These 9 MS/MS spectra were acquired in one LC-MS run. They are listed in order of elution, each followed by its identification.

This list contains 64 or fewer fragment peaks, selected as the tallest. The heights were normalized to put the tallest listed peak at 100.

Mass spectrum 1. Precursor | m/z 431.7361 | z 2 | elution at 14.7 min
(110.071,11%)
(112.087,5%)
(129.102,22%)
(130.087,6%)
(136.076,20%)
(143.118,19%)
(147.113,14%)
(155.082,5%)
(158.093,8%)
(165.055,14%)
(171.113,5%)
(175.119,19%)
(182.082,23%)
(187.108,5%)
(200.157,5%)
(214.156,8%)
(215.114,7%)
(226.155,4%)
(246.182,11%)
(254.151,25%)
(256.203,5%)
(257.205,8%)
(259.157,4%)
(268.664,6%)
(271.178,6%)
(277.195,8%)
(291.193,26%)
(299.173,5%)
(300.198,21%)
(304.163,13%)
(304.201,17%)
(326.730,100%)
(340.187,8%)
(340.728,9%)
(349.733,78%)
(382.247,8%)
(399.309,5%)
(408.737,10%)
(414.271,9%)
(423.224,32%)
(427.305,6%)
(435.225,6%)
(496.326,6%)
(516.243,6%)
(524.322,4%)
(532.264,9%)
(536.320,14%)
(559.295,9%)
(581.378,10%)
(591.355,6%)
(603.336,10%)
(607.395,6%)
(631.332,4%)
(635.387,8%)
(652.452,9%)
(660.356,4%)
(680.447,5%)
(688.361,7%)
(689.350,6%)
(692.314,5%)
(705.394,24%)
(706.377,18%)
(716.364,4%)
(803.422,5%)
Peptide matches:
  RFNGGVGR | 90%
Source protein: Large ribosomal subunit protein uL22 (RpL17, Q9W3W8)
Measured neutral mass: 861.458 Da
Ion assignments: 112.09 immonium R-NH3 | 158.09 y1-NH3+ | 175.12 y1+ | 215.11 y2-NH3+ | 423.22 precursor-NH3++ | 532.26 b5+ | 559.30 y6+ | 603.34 a6+ | 631.33 b6+

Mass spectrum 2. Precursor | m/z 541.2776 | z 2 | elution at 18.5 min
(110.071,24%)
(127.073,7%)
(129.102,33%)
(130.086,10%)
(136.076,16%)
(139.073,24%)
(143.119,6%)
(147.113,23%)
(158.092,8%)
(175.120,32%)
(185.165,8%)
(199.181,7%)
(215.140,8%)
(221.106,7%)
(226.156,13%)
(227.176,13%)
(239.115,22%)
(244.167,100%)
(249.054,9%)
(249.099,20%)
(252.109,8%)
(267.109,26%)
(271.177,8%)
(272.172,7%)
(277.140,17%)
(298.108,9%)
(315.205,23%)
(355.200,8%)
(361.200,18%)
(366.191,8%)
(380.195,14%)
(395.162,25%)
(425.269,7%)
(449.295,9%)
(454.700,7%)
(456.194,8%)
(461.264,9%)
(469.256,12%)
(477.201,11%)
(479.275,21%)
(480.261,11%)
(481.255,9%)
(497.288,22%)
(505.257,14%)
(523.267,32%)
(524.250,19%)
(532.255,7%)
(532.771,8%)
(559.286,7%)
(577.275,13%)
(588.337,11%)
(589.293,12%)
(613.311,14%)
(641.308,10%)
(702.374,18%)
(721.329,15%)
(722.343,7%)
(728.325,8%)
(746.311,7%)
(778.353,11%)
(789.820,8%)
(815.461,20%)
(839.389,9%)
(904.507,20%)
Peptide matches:
  EHIITDEPK | 98%
Source protein: C11.1, isoform A (c11.1, Q9W350)
Measured neutral mass: 1080.541 Da
Ion assignments: 110.07 immonium H | 129.10 y1-H2O+ | 130.09 y1-NH3+ | 147.11 y1+ | 226.16 y2-H2O+ | 239.12 a2+ | 244.17 y2+ | 249.10 b2-H2O+ | 267.11 b2+ | 355.20 y3-H2O+ | 380.20 b3+ | 532.77 precursor-NH3++ | 589.29 y5+ | 702.37 y6+ | 815.46 y7+

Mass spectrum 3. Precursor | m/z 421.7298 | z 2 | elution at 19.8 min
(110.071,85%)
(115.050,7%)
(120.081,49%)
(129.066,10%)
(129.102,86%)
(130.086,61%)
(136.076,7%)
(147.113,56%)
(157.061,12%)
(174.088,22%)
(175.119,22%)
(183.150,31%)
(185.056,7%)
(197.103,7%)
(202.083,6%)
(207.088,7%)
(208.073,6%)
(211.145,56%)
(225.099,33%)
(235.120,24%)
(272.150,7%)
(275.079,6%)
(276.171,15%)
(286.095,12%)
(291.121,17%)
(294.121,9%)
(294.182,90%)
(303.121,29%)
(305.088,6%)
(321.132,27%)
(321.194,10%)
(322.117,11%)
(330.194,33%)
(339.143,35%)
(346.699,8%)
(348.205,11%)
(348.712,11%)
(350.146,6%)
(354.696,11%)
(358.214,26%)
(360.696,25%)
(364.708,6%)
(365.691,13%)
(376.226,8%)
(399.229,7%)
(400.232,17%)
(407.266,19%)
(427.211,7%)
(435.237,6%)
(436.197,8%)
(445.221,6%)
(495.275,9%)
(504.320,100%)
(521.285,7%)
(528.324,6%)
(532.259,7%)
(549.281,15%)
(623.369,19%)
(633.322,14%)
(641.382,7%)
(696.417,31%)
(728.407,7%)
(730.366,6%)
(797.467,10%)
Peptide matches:
  NSHPLFK | 99%
Measured neutral mass: 841.445 Da
Ion assignments: 110.07 immonium H | 120.08 immonium F | 129.10 y1-H2O+ | 130.09 y1-NH3+ | 147.11 y1+ | 174.09 a2+ | 185.06 b2-NH3+ | 197.10 int(SH-CO) | 202.08 b2+ | 207.09 int(SH-H2O) | 225.10 int(SH) | 235.12 int(HP) | 276.17 y2-H2O+ | 294.18 y2+ | 321.13 b3-H2O+ | 321.19 y5++ | 322.12 b3-NH3+ | 339.14 b3+ | 348.21 int(HPL) | 358.21 int(PLF) | 364.71 y6++ | 407.27 y3+ | 435.24 int(SHPL) | 436.20 b4+ | 495.28 int(HPLF) | 504.32 y4+ | 521.29 a5+ | 532.26 b5-NH3+ | 549.28 b5+ | 641.38 y5+ | 728.41 y6+
Looks chimeric with: LPGTVTPAKPQR/3 at m/z 422.25, with 175.12 y1+ | 211.15 b2+ | 400.23 y3+ | 528.32 y4+ | 696.42 y6+ | 797.47 y7+

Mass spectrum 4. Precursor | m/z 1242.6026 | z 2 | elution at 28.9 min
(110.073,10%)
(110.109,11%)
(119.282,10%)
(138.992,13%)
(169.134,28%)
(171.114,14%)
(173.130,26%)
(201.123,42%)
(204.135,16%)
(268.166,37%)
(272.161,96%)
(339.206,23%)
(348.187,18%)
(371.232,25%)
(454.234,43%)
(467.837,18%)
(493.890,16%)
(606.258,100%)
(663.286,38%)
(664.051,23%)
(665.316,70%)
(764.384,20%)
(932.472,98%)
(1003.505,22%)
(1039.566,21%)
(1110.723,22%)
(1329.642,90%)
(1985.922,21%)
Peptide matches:
  TVAVEPVAADTTPDNAPAVSTEGSGK | 90%
Source protein: Nuclear autoantigenic sperm protein homolog (Nasp, Q9I7K6)
Measured neutral mass: 2483.191 Da
Ion assignments: 171.11 int(VA) | 173.13 a2+ | 201.12 b2+ | 204.14 y2+ | 268.17 int(PVA) | 272.16 b3+ | 339.21 int(PVAA) | 348.19 y4+ | 371.23 b4+ | 454.23 int(PVAAD) | 665.32 y7+ | 764.38 y8+ | 932.47 y10+ | 1003.51 y11+ | 1329.64 y14+

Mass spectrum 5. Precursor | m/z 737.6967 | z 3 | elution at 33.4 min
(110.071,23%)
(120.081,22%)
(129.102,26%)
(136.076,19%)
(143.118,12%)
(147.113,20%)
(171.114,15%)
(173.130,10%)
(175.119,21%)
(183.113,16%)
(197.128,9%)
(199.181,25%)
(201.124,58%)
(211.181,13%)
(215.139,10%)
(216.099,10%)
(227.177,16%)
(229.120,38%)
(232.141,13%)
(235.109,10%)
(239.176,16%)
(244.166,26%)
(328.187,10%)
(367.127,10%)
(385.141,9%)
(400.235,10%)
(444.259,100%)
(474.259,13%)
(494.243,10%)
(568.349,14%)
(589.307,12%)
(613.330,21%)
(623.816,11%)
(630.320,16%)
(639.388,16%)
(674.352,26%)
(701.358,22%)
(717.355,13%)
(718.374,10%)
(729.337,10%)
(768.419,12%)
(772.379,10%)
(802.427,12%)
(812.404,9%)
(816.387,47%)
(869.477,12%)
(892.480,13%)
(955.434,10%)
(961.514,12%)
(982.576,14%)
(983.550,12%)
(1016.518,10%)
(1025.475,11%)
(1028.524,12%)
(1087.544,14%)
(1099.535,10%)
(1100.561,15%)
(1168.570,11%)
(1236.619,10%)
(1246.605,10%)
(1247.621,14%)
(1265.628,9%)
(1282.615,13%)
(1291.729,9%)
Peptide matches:
  DLVLM[+15.9949]SHLQDNIDAADPATR | 99%
Source protein: Eukaryotic translation initiation factor 3 subunit C (eIF3c, A1ZAX1)
Measured neutral mass: 2210.068 Da
Ion assignments: 110.07 immonium H | 175.12 y1+ | 201.12 a2+ | 229.12 b2+ | 328.19 b3+ | 444.26 y4+ | 630.32 y6+ | 701.36 y7+ | 812.40 b7+ | 816.39 y8+ | 1168.57 b10+ | 1282.62 b11+

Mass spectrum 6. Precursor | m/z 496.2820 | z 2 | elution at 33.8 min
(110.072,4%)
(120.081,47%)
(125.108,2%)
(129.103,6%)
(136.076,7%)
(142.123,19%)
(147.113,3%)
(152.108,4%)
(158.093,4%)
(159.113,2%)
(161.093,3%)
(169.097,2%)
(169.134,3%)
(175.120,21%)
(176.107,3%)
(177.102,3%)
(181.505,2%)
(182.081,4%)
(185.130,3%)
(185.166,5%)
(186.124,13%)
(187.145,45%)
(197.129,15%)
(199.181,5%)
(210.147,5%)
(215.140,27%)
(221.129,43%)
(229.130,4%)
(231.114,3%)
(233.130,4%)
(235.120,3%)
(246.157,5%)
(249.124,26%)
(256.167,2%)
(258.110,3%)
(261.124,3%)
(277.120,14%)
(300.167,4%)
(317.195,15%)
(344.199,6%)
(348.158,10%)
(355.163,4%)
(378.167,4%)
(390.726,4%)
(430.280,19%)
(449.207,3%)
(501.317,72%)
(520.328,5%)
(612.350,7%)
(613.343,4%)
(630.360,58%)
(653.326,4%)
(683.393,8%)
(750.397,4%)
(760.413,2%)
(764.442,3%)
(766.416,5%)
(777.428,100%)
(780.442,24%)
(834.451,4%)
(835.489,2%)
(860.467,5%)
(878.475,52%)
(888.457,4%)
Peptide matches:
  ITFEALAAR | 99%
Source protein: Krueppel homolog 2 (Kr-h2, Q9V447)
Measured neutral mass: 990.549 Da
Ion assignments: 120.08 immonium F | 158.09 y1-NH3+ | 175.12 y1+ | 185.13 int(AL) | 187.15 a2+ | 197.13 b2-H2O+ | 215.14 b2+ | 221.13 int(TF-CO) | 229.13 y2-NH3+ | 231.11 int(TF-H2O) | 246.16 y2+ | 249.12 int(TF) | 256.17 int(ALA) | 277.12 int(FE) | 300.17 y3-NH3+ | 317.20 y3+ | 344.20 b3-H2O+ | 348.16 int(FEA) | 378.17 int(TFE) | 430.28 y4+ | 449.21 int(TFEA) | 501.32 y5+ | 612.35 y6-H2O+ | 630.36 y6+ | 777.43 y7+ | 860.47 y8-H2O+ | 878.48 y8+

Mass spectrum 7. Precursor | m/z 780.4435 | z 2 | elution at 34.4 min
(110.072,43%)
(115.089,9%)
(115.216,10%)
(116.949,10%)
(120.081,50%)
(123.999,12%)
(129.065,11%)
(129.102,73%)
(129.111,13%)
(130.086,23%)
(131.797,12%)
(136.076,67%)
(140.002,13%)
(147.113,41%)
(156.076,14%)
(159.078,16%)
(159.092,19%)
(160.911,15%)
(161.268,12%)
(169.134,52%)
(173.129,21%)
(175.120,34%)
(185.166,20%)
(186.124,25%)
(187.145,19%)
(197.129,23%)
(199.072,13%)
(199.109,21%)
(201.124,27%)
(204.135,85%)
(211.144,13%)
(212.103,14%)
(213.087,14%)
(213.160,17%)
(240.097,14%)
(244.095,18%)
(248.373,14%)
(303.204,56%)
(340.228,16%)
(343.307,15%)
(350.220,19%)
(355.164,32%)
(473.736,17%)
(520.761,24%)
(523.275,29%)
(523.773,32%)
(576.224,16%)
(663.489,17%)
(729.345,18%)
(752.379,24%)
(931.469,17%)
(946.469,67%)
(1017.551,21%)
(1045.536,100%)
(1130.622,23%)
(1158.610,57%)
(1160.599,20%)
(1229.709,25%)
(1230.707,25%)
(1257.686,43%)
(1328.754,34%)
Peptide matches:
  YREEGTPLVLVVGK | 90%
Measured neutral mass: 1558.872 Da
Ion assignments: 129.10 y1-H2O+ | 130.09 y1-NH3+ | 136.08 immonium Y | 147.11 y1+ | 186.12 y2-H2O+ | 204.14 y2+ | 303.20 y3+ | 473.74 b8++ | 523.28 b9++ | 523.77 b9++ isotope | 946.47 b8+ | 1045.54 b9+ | 1130.62 a10+ | 1158.61 b10+ | 1257.69 b11+

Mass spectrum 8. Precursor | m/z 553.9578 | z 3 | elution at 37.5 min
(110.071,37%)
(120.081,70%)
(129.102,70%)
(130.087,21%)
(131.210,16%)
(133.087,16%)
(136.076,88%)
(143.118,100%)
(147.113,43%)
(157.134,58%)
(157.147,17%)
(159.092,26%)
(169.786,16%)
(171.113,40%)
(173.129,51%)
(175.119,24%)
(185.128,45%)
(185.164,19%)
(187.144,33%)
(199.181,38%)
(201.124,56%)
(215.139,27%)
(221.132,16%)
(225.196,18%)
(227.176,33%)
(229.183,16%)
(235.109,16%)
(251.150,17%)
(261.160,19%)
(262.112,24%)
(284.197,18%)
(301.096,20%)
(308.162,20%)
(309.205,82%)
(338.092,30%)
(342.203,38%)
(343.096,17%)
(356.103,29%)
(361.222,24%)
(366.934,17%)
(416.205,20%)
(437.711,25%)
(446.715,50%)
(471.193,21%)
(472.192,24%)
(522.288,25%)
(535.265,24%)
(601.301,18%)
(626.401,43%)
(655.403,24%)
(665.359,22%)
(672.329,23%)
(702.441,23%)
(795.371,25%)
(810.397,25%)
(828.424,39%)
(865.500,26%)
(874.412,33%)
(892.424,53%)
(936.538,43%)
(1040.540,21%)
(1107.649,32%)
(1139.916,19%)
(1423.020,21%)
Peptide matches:
  AILLDLEPGTM[+15.9949]ESVR | 90%
Source protein: Tubulin beta-3 chain (betaTub60D, P08841)
Measured neutral mass: 1658.852 Da
Ion assignments: 157.13 a2+ | 175.12 y1+ | 185.13 b2+ | 361.22 y3+ | 437.71 y8-H2O++ | 446.72 y8++ | 795.37 y7+ | 828.42 y8-CH4SO+ | 865.50 b8+ | 874.41 y8-H2O+ | 892.42 y8+

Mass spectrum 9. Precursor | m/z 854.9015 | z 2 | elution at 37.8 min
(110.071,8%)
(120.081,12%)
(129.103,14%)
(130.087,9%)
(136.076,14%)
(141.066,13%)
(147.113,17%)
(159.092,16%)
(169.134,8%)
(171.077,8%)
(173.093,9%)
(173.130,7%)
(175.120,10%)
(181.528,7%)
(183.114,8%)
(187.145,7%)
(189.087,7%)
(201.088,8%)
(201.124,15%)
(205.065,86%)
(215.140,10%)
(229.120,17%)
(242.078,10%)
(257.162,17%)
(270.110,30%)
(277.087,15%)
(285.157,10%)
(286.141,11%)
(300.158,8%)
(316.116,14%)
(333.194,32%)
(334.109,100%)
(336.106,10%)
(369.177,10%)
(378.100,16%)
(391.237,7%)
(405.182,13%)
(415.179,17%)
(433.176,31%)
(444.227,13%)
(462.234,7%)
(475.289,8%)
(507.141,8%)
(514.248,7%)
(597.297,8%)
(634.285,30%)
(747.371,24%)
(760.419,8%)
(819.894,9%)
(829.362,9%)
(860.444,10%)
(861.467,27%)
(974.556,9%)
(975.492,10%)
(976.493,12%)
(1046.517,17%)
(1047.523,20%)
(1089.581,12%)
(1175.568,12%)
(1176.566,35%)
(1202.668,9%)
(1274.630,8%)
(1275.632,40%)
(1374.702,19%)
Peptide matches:
  DDM[+15.9949]ELDLTGDLSQLK | 90%
Source protein: Rho GDP-dissociation inhibitor 3 (RhoGDI, Q9VW59)
Measured neutral mass: 1707.788 Da
Ion assignments: 129.10 y1-H2O+ | 130.09 y1-NH3+ | 147.11 y1+ | 378.10 b3+ | 475.29 y4+ | 507.14 b4+ | 760.42 y7+ | 861.47 y8+ | 974.56 y9+ | 1089.58 y10+ | 1202.67 y11+
Looks chimeric with: M[+15.9949]GQVVEADILGDEWK/2 at m/z 853.41, with 205.07 b2+ | 333.19 y2+ | 462.23 y3+ | 634.29 y5+ | 747.37 y6+ | 1046.52 y9+ | 1175.57 y10+ | 1274.63 y11+

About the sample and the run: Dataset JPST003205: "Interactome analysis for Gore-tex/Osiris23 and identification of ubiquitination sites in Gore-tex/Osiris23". The sample is from Drosophila melanogaster. S2 cells transfected with HA- or Flag-tagged Gox; RIPA lysis; immunoprecipitation with antibody magnetic beads; digestion; nanoLC C18 with LTQ-Orbitrap Velos Pro (CID, experiment 1) or Orbitrap Eclipse with Aurora column (HCD, experiments 2-3), data-dependent. Conditions of this sample: strain: Schneider 2 (S2) cells; material: cultured cells; medium: Sf-900II serum-free medium. Protein cleavage by trypsin.